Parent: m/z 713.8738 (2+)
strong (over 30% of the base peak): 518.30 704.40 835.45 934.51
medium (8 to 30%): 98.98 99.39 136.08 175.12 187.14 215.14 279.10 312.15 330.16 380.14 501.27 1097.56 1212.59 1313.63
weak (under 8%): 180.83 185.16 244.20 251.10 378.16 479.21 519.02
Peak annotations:
mz,ion
136.08,immonium Y
175.12,y1
187.14,a2
215.14,b2
251.10,internal-DY-CO
279.10,internal-DY
312.15,b3-H2O
330.16,b3
378.16,internal-DYV
380.14,internal-TDY
479.21,internal-TDYV
501.27,y4-NH3
518.30,y4
704.40,y6
835.45,y7
934.51,y8
1097.56,y9
1212.59,y10
1313.63,y11
Candidates:
#1 ITDYVMSVPFVR (confidence 99%)
Mods: none
Molecular formula: C66H103N15O18S
Theoretical neutral mass: 1425.7326 Da
Error: +0.3 ppm
Bond coverage: 8 of 11
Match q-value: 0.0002
Neutral mass: 1425.733 Da
Stretches of unproven order: S7-V8, P9-V11

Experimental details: The sample analysed here came from Xenopus laevis. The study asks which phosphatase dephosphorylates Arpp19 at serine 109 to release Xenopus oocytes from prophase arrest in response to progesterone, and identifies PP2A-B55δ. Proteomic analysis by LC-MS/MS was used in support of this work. Digestion was done with trypsin. The peptides were measured on Q Exactive Plus.